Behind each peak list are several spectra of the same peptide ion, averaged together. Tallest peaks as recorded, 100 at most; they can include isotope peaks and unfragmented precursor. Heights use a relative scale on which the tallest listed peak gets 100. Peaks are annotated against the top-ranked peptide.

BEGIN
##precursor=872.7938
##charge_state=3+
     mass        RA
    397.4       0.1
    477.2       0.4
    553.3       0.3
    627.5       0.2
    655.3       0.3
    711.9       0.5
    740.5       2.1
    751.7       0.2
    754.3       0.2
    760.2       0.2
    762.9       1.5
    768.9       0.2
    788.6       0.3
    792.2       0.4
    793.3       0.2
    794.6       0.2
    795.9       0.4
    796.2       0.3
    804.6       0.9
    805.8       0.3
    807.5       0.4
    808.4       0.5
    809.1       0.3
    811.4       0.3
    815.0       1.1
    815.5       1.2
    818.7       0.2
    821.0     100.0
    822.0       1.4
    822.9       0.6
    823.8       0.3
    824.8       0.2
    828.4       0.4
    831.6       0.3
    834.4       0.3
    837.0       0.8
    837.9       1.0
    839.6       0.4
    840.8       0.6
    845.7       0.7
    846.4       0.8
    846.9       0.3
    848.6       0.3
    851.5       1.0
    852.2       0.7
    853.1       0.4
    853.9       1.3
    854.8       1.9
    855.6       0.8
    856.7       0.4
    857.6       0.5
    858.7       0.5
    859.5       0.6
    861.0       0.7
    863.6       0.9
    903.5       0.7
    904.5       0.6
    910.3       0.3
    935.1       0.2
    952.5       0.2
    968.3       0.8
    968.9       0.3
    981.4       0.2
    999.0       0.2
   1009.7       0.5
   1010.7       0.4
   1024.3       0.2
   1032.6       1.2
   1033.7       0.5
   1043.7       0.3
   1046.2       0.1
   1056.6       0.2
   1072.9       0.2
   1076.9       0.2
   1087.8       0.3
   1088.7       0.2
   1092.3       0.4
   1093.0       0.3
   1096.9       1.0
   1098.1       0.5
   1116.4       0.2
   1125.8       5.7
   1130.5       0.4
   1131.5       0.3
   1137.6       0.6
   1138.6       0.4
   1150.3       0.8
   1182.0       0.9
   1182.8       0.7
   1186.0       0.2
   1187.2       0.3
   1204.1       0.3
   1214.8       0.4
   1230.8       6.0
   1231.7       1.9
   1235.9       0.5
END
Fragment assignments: 740.5 (y12²⁺), 1125.8 (y19²⁺), 1230.8 (y21²⁺), 821.0 (y21³⁺)
Possible sequences:
* GVPIGEEEVVQGNIQDYYIRPIK | highly likely, 90%
Molecular formula: C118H186N30O37 | Calculated mass: 2615.3595 Da | Bond coverage: 3 of 22 | Protein match: Uncharacterized protein C1711.08 (SPBC1711.08, Q9P782) | Residues whose order the peaks leave open: G1-V2, P3-I4, G5-Q11, G12-K23

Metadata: Organism: Schizosaccharomyces pombe. Fragmentation method: CID. MS2 resolution: low (0.5 m/z tolerance).